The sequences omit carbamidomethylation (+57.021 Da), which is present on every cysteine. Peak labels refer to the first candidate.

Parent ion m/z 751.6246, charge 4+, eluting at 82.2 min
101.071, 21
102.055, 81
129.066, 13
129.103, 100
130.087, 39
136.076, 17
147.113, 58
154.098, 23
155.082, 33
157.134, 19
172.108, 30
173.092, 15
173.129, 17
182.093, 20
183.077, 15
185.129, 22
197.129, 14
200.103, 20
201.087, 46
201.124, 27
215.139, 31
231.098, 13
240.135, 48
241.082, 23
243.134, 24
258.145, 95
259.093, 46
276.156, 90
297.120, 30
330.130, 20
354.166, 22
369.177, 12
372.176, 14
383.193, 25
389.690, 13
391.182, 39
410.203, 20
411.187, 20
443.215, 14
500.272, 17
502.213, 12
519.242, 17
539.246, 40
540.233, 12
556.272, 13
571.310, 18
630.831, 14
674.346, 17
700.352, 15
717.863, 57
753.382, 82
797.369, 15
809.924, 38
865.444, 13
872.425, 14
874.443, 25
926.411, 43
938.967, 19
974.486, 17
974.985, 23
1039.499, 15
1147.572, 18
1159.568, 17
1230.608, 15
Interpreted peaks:
- 147.11: y1
- 276.16: y2
- 391.18: y3
- 519.24: y4
- 1147.57: y10
- 383.19: y10(3+)
- 630.83: y11(2+)
- 674.35: y12(2+)
- 717.86: y13(2+)
- 753.38: y14(2+)
- 809.92: y15(2+)
- 874.44: y16(2+)
- 938.97: y17(2+)
- 974.49: y18(2+)
- 200.10: b2
- 872.43: b16(2+)
- 129.10: y1-H2O
- 130.09: y1-NH3
- 258.15: y2-H2O
- 502.21: y4-NH3
- 865.44: y16-H2O(2+)
- 182.09: b2-H2O
- 183.08: b2-NH3
- 297.12: b3-H2O
- 410.20: b4-H2O
- 411.19: b4-NH3
- 539.25: b5-H2O
- 540.23: b5-NH3
- 797.37: b7-NH3
- 926.41: b8-NH3
- 1039.50: b9-NH3
- 101.07: a1
- 172.11: a2
- 157.13: int LA-CO
- 173.09: int AE-CO
- 173.13: int SL-CO
- 185.13: int LA
- 197.13: int TL-H2O
- 201.09: int AE
- 201.12: int SL
- 215.14: int TL
- 231.10: int EE-CO
- 241.08: int EE-H2O
- 243.13: int LE
- 259.09: int EE
- 330.13: int AEE
- 354.17: int EEL-H2O
- 372.18: int EEL
- 443.22: int EELA
- 500.27: int LEKE
- 102.06: E immonium
- 974.99: y18(2+)+i
Suggested sequence: QADLEKEELAEELASSLSGRNTLQDEK (confidence 99%)
Molecular formula: C124H207N35O51; Precursor mass error: +0.4 ppm; Cleavages seen: 14 of 26; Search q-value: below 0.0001; Taxon: Mus musculus; Order not fixed by the main ion series: Q1-A2, D3-L9, S18-L23

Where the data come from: Derived from Mus musculus. Sample details: fraction: SAX fraction pH 3. The protease used was trypsin. Acquired with HCD fragmentation.